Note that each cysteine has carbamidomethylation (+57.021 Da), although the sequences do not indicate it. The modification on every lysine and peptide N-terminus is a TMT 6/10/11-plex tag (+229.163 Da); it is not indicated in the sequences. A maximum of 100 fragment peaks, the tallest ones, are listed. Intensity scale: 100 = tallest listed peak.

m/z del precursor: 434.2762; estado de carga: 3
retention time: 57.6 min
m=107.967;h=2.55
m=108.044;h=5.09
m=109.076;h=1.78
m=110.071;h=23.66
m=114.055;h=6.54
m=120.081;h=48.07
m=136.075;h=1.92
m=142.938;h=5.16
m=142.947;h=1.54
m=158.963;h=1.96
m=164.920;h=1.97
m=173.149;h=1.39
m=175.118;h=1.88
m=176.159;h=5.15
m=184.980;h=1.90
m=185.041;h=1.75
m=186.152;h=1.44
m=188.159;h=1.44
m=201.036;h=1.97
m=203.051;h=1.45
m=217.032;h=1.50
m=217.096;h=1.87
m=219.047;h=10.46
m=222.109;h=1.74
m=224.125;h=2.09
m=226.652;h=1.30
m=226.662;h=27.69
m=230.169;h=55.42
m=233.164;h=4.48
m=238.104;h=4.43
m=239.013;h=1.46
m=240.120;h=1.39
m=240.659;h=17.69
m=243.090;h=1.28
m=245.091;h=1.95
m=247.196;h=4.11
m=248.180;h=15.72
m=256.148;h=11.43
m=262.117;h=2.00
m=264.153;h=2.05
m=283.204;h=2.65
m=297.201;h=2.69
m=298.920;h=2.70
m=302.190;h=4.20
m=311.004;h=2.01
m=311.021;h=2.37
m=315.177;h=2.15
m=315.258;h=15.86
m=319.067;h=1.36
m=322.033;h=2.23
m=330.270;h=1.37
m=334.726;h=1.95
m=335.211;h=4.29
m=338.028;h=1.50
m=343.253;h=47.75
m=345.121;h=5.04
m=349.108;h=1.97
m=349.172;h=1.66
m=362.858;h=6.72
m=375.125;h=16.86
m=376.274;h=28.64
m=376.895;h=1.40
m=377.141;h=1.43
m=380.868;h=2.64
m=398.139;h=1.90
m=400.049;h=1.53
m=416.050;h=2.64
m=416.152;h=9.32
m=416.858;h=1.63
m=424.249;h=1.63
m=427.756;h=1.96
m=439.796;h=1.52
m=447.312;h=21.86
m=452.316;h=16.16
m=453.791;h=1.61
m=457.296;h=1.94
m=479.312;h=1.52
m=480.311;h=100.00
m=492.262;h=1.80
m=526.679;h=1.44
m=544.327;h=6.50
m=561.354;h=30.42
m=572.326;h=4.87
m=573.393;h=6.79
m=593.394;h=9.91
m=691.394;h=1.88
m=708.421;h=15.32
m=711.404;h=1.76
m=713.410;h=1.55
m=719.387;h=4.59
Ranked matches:
1) LHIFNAK, very strong
Mods: only the fixed ones
Elemental formula: C56[13C]8H103N13[15N]2O13
Calculated mass: 1299.8069 Da
Matched intensity: 63%
Bond coverage: 6 of 6
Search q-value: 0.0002
Protein match: PHD finger protein 6 (Phf6, Q9D4J7)
Species: Mus musculus
Precursor neutral mass: 1299.807 Da
Order not shown by the fragments: none
Matched peaks:
376.274  y1
447.312  y2
561.354  y3
708.421  y4
343.253  b1
480.311  b2
240.659  b2++
593.394  b3
297.201  b3++
427.756  b5++
544.327  y3-NH3
691.394  y4-NH3
315.258  a1
452.316  a2
262.117  internal-FN
110.071  imm H
120.081  imm F
230.169  tag ion

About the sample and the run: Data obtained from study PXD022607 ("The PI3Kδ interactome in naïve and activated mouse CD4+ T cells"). Sampled organism(s): Mus musculus. Conditions of this sample: material: CD4+ T cell blasts; extract: streptavidin affinity purification; mixed: p110δ-AviTag vs control pull-down, unstimulated vs TCR-stimulated. Protein digestion was performed with trypsin. Fragmentation by HCD; spectra measured on Q Exactive Plus.